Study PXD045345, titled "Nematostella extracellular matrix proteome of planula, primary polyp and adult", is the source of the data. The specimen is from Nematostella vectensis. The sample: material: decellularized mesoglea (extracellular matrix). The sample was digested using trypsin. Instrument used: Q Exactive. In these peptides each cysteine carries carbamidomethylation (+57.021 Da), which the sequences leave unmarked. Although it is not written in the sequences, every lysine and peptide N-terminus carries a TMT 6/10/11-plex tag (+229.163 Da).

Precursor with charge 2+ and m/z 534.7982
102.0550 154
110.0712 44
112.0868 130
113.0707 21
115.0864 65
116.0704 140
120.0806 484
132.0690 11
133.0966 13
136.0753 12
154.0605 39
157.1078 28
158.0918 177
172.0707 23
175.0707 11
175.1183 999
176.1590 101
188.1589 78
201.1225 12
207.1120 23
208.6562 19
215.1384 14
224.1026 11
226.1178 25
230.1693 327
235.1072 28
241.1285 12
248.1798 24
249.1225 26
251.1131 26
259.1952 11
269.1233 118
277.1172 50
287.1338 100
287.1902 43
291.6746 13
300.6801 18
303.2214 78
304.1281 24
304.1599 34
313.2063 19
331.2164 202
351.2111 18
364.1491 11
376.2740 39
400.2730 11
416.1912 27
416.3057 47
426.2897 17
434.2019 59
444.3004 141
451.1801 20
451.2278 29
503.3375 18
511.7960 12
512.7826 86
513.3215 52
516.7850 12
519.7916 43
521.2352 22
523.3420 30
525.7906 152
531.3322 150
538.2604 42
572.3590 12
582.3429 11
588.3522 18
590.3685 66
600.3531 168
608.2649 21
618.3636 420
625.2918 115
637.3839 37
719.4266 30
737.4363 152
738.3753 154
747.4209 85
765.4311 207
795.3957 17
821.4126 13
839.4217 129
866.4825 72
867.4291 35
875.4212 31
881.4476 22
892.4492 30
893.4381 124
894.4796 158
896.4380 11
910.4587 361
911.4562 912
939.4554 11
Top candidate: TISSFER
P(correct): 99%
Close rivals: none close
Modified residues: only the fixed ones
Precursor mass error: +0.4 ppm
Share of listed intensity explained: 64%
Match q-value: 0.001
Stretches of unproven order: none
Peak annotations: 175.12 (y1) | 304.16 (y2) | 451.23 (y3) | 538.26 (y4) | 625.29 (y5) | 738.38 (y6) | 331.22 (b1) | 444.30 (b2) | 531.33 (b3) | 618.36 (b4) | 765.43 (b5) | 894.48 (b6) | 157.11 (y1-18) | 158.09 (y1-17) | 287.13 (y2-17) | 434.20 (y3-17) | 521.24 (y4-17) | 608.26 (y5-17) | 426.29 (b2-18) | 513.32 (b3-18) | 600.35 (b4-18) | 747.42 (b5-18) | 303.22 (a1) | 416.31 (a2) | 503.34 (a3) | 590.37 (a4) | 737.44 (a5) | 866.48 (a6) | 525.79 (p-18(2+)) | 175.07 (internal SS) | 201.12 (internal IS) | 207.11 (internal SF-28) | 235.11 (internal SF) | 249.12 (internal FE-28) | 277.12 (internal FE) | 364.15 (internal SFE) | 451.18 (internal SSFE) | 102.06 (E immonium) | 112.09 (R-17 immonium) | 120.08 (F immonium) | 230.17 (tag ion)